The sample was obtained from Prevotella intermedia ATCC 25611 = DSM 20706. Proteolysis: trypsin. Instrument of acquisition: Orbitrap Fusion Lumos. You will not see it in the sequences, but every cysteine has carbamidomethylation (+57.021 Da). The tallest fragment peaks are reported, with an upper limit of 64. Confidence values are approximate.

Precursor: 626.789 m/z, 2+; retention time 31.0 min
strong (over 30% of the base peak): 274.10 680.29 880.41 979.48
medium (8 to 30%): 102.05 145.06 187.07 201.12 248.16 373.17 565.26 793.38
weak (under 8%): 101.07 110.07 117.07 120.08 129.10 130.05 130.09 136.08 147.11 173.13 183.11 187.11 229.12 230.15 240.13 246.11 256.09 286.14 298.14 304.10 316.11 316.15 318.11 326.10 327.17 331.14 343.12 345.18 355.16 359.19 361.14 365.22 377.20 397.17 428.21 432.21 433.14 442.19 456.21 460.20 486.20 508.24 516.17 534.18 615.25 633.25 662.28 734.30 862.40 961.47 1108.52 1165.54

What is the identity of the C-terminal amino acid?
That is lysine (K).

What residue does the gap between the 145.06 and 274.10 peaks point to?
The spacing comes out at 129.04. That corresponds to glutamate (E), residue mass 129.04.

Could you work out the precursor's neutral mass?
The neutral mass is 1251.563 Da, from (m/z − 1.00728) × 2.

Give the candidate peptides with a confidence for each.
{"SGEVSIDGMETK": 0.99}

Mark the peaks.
y1 147.11
y2 248.16
y3 377.20
y4 508.24
y5 565.26
y6 680.29
y7 793.38
y8 880.41
y9 979.48
y10 1108.52
y11 1165.54
b2 145.06
b3 274.10
b4 373.17
b5 460.20
y1-H2O 129.10
y1-NH3 130.09
y2-H2O 230.15
y3-H2O 359.19
y6-H2O 662.28
y8-H2O 862.40
y9-H2O 961.47
b3-H2O 256.09
b4-H2O 355.16
b5-H2O 442.19
a2 117.07
a3 246.11
a4 345.18
a5 432.21
internal SI-CO 173.13
internal SI-H2O 183.11
internal GE 187.07
internal VS 187.11
internal SI 201.12
internal EV 229.12
internal GEV 286.14
internal EVS-H2O 298.14
internal DGM 304.10
internal EVS 316.15
internal GME 318.11
internal DGME 433.14
E immonium 102.05